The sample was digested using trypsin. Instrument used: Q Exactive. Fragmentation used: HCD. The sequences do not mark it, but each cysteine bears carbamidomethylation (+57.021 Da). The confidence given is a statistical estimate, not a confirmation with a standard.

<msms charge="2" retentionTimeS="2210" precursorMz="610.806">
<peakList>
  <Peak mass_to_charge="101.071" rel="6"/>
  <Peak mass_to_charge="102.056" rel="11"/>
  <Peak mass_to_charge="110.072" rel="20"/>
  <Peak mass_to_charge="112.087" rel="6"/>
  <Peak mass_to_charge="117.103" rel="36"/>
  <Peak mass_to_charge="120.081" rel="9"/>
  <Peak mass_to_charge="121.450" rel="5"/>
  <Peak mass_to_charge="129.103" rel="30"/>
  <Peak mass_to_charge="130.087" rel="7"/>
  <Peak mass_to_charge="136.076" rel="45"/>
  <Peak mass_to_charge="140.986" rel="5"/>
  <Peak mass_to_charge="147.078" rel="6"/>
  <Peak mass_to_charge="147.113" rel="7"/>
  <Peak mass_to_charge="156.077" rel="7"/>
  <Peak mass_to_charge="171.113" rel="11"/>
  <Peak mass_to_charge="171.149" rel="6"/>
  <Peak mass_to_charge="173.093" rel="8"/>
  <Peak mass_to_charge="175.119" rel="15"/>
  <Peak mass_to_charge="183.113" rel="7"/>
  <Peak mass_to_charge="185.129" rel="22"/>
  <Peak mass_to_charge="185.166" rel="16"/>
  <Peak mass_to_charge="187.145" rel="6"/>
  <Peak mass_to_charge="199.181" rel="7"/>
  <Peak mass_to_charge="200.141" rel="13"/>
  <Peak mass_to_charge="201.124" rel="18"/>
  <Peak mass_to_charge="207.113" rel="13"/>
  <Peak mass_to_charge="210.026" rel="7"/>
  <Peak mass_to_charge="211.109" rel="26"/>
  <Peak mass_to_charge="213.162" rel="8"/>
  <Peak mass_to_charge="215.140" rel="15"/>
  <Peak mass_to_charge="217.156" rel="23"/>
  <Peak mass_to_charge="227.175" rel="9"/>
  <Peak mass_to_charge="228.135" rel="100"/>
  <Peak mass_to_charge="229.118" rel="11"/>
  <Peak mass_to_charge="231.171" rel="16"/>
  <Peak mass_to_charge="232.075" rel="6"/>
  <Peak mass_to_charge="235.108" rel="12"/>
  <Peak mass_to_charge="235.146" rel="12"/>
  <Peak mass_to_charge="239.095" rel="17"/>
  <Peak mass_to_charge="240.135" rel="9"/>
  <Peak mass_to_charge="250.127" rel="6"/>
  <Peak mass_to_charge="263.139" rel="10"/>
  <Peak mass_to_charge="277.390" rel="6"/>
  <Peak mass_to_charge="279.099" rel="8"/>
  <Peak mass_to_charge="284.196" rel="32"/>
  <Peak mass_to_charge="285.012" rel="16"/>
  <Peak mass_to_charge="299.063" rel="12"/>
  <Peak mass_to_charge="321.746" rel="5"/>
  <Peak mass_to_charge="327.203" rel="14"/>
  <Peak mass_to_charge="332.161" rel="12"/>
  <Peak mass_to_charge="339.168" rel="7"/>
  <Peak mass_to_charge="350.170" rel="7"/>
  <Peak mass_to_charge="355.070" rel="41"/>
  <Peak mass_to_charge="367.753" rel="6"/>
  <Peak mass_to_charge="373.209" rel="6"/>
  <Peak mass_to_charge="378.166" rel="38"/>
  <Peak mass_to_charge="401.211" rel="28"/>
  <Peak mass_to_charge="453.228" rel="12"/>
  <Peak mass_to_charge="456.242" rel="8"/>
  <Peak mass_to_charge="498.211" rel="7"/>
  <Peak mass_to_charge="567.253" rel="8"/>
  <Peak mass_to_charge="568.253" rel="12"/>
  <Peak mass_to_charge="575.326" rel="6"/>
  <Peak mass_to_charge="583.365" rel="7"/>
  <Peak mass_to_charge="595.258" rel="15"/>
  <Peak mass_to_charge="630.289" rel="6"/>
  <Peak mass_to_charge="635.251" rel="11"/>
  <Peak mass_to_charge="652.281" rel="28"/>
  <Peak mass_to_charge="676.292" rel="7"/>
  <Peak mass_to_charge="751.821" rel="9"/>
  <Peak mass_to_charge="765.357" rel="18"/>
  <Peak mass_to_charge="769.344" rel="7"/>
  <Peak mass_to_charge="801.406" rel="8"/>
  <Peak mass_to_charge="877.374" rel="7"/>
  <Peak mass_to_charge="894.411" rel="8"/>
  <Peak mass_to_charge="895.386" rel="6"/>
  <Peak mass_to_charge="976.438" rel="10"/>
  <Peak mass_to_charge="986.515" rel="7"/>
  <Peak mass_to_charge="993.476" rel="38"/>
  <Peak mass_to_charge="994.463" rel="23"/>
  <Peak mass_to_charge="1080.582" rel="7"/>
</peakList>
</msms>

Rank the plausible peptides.
VQVELGPHNNN, probability 99%

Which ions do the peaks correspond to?
498.211 -> y4; 595.258 -> y5; 652.281 -> y6; 765.357 -> y7; 894.411 -> y8; 993.476 -> y9; 228.135 -> b2; 327.203 -> b3; 456.242 -> b4; 635.251 -> y6-17; 877.374 -> y8-17; 976.438 -> y9-17; 211.109 -> b2-17; 200.141 -> a2; 101.071 -> Imm-Q; 102.056 -> Imm-E; 110.072 -> Imm-H

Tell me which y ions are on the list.
y4, y5, y6, y7, y8 and y9.